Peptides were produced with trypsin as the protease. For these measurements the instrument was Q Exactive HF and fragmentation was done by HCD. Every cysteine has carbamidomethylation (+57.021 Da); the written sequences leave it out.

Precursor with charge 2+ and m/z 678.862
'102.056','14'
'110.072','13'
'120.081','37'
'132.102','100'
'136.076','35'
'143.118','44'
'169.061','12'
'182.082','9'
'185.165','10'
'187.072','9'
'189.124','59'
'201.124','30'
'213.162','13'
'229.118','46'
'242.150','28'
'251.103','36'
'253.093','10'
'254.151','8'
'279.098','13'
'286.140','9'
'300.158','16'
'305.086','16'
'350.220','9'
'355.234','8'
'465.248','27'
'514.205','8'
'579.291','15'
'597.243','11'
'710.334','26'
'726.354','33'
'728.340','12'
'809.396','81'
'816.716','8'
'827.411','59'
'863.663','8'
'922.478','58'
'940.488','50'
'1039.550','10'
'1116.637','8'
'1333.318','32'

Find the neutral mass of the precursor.
By the relation M = (m/z − 1.00728) × 2, M is 1355.709 Da.

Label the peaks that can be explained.
132.102 (y1) | 809.396 (b7-H2O) | 827.411 (b7) | 189.124 (y2) | 922.478 (b8-H2O) | 940.488 (b8) | 229.118 (int VE) | 120.081 (Imm-F) | 726.354 (b6) | 201.124 (int VE-CO) | 465.248 (b4) | 300.158 (y3-H2O) | 579.291 (b5) | 102.056 (Imm-E) | 110.072 (Imm-H) | 213.162 (b2) | 169.061 (int EG-H2O) | 253.093 (int HD) | 1039.550 (b9) | 185.165 (a2) | 286.140 (int VEG) | 350.220 (b3) | 187.072 (int EG) | 514.205 (int HDNF)

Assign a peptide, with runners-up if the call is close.
  VIHDNFTIVEGL	high, 99%